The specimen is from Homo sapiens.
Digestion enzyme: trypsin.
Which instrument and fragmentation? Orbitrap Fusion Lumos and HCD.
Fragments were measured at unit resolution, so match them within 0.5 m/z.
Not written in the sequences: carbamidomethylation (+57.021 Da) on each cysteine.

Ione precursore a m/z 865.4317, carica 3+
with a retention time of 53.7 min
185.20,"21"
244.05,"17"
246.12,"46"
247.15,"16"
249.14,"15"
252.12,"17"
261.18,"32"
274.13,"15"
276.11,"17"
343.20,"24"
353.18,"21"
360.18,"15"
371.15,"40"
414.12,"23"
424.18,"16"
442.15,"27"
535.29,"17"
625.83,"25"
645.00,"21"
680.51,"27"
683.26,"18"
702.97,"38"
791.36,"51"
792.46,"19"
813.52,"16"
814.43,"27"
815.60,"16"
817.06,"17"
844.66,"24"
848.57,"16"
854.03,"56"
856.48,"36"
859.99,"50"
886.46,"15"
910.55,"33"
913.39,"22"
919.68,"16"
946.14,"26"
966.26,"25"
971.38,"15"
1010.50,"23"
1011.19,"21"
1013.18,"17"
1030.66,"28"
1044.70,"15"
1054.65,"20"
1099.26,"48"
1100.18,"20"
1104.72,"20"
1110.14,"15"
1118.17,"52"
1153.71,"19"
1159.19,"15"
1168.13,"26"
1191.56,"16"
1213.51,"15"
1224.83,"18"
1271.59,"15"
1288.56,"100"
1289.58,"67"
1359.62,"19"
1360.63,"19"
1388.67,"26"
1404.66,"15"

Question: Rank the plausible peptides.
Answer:
- RIQHELEEAEERADIAESQVNK - 99%

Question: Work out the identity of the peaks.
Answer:
244.05  y2-NH3
252.12  b2-H2O
261.18  y2
343.20  y3-NH3
360.18  y3
535.29  b4
680.51  y12++
683.26  b11++
702.97  b18+++
813.52  y21+++
817.06  b21+++
854.03  b14++
910.55  b15++
946.14  b16++
966.26  y17++
1010.50  b17++
1030.66  y18++
1099.26  y19++
1118.17  b19++
1224.83  b21++
1359.62  y12
1360.63  y12 13C

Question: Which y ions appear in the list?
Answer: y2, y3, y12, y17, y18, y19 and y21.